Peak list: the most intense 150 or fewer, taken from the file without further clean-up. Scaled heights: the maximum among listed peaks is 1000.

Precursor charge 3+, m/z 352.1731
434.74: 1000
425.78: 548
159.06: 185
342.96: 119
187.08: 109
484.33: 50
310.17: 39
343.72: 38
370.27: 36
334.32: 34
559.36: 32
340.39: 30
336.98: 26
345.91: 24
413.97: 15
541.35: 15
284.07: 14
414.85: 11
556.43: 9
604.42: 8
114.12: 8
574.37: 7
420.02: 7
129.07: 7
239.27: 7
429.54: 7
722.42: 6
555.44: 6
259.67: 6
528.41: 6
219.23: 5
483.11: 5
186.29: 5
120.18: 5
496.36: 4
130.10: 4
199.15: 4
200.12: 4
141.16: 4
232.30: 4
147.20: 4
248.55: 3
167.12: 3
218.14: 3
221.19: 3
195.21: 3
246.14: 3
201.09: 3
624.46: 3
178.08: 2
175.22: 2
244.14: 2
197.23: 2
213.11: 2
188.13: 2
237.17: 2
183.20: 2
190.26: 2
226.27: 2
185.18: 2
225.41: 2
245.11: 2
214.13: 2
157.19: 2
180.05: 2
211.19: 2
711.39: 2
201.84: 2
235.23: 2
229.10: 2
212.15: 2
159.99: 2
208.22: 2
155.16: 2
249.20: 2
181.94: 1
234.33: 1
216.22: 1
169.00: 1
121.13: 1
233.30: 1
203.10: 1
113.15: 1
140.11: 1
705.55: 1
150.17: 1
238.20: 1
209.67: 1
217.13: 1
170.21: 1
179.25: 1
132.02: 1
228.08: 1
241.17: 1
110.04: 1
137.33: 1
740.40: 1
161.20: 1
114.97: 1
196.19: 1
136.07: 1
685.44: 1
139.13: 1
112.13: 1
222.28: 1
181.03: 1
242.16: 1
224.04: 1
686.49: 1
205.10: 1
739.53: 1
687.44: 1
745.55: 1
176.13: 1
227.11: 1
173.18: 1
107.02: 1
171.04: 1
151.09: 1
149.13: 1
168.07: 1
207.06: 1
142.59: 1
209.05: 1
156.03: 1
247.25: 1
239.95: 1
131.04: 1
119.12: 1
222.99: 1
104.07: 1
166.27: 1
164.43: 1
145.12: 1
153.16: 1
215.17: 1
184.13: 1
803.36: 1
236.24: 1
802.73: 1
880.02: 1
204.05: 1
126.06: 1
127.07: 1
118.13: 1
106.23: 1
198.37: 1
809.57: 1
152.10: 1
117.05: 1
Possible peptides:
1) SVEDKGEYK | 0.99
Modified residues: none | Molecular formula: C45H71N11O18 | Calculated mass: 1053.4979 Da | Taxon: Staphylococcus aureus | Neutral mass: 1053.497 Da
Peak annotations:
| m/z | ion |
|---|---|
| 159.06 | a2 |
| 187.08 | b2 |
| 310.17 | y2 |
| 370.27 | y6²⁺ |
| 425.78 | y7-H2O²⁺ |
| 434.74 | y7²⁺ |
| 484.33 | y8²⁺ |
| 559.36 | b5 |

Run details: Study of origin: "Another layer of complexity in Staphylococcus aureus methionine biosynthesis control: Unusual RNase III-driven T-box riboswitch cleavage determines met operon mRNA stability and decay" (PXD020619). Sample origin: Staphylococcus aureus subsp. aureus str. Newman. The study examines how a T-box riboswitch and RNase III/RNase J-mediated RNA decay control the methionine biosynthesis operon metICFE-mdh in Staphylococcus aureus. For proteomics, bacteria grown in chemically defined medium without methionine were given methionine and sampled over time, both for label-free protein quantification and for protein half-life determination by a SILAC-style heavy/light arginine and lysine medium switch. The sample: strain: Newman; material: cells; medium: chemically defined medium without methionine; treatment: methionine addition after methionine deprivation; dose: 10 mM methionine. The protein sample was treated with trypsin for digestion. MS2 resolution: low (0.5 m/z tolerance).